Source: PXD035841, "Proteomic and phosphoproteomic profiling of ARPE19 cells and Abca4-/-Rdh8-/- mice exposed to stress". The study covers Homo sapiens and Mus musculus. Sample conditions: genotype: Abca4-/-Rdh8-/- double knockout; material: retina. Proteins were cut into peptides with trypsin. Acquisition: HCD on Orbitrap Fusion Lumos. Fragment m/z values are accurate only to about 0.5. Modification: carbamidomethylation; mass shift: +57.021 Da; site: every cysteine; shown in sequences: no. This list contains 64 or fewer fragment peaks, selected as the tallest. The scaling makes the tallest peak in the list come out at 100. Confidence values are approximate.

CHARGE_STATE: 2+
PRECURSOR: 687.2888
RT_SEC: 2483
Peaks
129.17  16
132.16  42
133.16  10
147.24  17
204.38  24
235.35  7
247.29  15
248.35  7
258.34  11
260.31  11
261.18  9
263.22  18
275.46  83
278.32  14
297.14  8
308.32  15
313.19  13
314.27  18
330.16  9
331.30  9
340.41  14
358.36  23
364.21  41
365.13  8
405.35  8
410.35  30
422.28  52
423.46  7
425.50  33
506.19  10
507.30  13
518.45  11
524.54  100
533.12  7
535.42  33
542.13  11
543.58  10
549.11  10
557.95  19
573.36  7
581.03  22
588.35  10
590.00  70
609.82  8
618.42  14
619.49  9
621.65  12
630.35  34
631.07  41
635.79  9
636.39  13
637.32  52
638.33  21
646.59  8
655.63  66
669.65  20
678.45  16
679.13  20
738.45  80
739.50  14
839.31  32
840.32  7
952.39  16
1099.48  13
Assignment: NCM(ox)LTTLCCGK
Certainty: 65%
Lower-ranked matches: NCM(ox)LTTICCGK (35%)
The sequence fits with Ile and with Leu.
Marked peaks (best match): 524.54: y4, 275.46: b2, 738.45: y6, 637.32: y5, 422.28: b3, 364.21: y3, 630.35: y10^2, 535.42: b4, 839.31: y7, 204.38: y2, 638.33: y5+i, 147.24: y1, 678.45: precursor-H2O^2, 952.39: y8, 129.17: y1-H2O, 247.29: a2, 618.42: b5-H2O, 739.50: y6+i, 1099.48: y9, 507.30: a4 or y4-NH3, 636.39: b5, 518.45: b4-NH3, 258.34: b2-NH3, 365.13: y3+i, 405.35: b3-NH3, 423.46: b3+i, 840.32: y7+i